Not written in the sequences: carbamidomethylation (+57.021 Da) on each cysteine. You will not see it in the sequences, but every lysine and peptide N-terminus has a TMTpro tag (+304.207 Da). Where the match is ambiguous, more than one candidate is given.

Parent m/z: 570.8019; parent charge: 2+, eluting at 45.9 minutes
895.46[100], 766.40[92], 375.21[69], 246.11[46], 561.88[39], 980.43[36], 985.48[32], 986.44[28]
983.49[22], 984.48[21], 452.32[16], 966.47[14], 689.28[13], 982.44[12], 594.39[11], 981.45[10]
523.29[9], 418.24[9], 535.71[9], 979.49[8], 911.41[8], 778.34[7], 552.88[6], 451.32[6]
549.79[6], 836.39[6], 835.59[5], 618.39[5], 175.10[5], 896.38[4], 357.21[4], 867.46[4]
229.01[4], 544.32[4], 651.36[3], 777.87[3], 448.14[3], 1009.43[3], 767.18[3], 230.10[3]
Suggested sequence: FAAGDEAR
Confidence: 99%
Other possibilities: none
Molecular formula: C43[13C]7H78N12[15N]2O16 | Monoisotopic mass: 1139.5896 Da | Matched intensity: 63% | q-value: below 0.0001 | Protein match: Alpha-glucosidase (KY5_2226, A0A291Q728) | Organism: Streptomyces formicae
Peak assignments:
175.10 y1
246.11 y2
375.21 y3
618.39 y6
689.28 y7
452.32 b1
523.29 b2
594.39 b3
651.36 b4
766.40 b5
895.46 b6
966.47 b7
357.21 y3-H2O
867.46 a6
561.88 p-H2O++
896.38 b6 M+1

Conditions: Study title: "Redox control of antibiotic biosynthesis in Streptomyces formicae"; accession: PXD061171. Sampled organism(s): Streptomyces formicae. Proteins were digested with trypsin. Acquisition: CID on Orbitrap Eclipse. Fragment m/z values are accurate only to about 0.5.